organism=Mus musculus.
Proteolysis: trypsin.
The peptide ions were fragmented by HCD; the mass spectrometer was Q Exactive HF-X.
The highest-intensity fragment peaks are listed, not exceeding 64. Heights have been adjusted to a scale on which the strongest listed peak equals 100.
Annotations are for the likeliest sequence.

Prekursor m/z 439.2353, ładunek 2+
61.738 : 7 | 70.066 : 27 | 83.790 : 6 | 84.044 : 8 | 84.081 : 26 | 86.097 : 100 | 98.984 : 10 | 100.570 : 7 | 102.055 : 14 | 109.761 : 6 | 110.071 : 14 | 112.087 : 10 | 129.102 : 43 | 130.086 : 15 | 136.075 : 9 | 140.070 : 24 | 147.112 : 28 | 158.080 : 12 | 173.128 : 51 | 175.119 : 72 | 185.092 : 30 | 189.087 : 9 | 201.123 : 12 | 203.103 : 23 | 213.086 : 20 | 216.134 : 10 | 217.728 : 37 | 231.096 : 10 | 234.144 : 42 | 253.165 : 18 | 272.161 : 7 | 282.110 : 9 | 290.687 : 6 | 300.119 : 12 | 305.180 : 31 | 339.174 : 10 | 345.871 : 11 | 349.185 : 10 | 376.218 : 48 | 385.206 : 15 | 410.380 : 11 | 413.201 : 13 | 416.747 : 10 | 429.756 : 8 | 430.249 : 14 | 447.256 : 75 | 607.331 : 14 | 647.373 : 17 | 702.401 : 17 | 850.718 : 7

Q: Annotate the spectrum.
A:
86.097 imm. L/I
447.256 y5
173.128 SL-CO internal
376.218 y4
129.102 y1-H2O
234.144 y2
305.180 y3
147.112 y1
84.081 imm. K-NH3
203.103 a2
213.086 b2-H2O
647.373 y7
130.086 y1-NH3
102.055 a1
413.201 b4-H2O
300.119 b3-H2O
201.123 SL internal
216.134 y2-H2O
231.096 b2
189.087 TS internal
84.044 imm. E-H2O
272.161 y6-NH3^2

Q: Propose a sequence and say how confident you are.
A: ETSLAAASK
Reliability: high